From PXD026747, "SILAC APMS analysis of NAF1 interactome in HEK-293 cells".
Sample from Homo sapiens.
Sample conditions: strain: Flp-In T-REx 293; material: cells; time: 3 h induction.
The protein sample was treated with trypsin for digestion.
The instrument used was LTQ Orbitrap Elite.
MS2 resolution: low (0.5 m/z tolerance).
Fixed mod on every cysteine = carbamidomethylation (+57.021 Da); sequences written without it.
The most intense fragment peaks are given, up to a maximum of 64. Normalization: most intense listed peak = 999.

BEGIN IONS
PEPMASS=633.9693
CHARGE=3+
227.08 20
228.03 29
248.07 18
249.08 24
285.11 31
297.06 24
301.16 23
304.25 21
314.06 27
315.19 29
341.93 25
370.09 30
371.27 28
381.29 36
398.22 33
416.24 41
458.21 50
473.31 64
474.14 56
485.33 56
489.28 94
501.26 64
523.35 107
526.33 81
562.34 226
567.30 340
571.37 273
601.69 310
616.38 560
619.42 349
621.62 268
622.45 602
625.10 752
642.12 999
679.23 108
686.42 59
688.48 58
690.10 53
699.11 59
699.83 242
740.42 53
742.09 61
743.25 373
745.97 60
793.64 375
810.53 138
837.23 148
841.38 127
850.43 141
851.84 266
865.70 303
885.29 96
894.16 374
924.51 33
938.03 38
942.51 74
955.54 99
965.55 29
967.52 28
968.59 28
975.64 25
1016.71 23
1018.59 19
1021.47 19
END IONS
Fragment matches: 501.26 [y8++], 642.12 [y11++ +PPS], 699.83 [y12++ +D], 743.25 [y13++ +S], 793.64 [y14++ +T], 837.23 [y15++ +S], 865.70 [y16++ +G], 894.16 [y17++ +G], 228.03 [b3 +LGG], 315.19 [b4 +S], 416.24 [b5 +T], 601.69 [b13++], 301.16 [y2-NH3], 571.37 [y16-H2O+++], 851.84 [b17-NH3++ or b17-H2O++], 885.29 [y17-H2O++ or y17-NH3++]
Call: LGGSTSDPPSSQSFSFHR[Label:13C(6)] [99%]
Modified residues: a heavy SILAC label on R18
Elemental formula: C75[13C]6H120N24O29
Calculated monoisotopic mass: 1898.8854 Da
Precursor mass error: +0.3 ppm
Species: Homo sapiens